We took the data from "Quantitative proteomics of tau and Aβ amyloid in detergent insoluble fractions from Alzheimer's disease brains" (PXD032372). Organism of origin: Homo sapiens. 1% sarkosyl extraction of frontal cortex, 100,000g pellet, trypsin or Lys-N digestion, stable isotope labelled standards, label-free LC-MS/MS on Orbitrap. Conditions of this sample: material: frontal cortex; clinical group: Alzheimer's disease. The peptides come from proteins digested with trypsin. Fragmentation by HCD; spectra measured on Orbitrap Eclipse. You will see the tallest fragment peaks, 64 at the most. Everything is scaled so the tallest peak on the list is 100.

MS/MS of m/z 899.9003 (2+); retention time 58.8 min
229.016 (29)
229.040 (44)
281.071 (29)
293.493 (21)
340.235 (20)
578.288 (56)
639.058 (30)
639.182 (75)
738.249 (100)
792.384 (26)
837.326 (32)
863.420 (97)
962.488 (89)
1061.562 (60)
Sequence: C(pyrocam)HEDNVVVAVDSTTNR
Probability correct: 40%
Other possibilities: other (confidence 60%)
Assignments:
229.016 (29) "unknown"
229.040 (44) "unknown"
281.071 (29) "b2"
293.493 (21) "unknown"
340.235 (20) "unknown"
578.288 (56) "y5"
639.058 (30) "unknown"
639.182 (75) "b5"
738.249 (100) "b6"
792.384 (26) "y7"
837.326 (32) "b7"
863.420 (97) "y8"
962.488 (89) "y9"
1061.562 (60) "y10"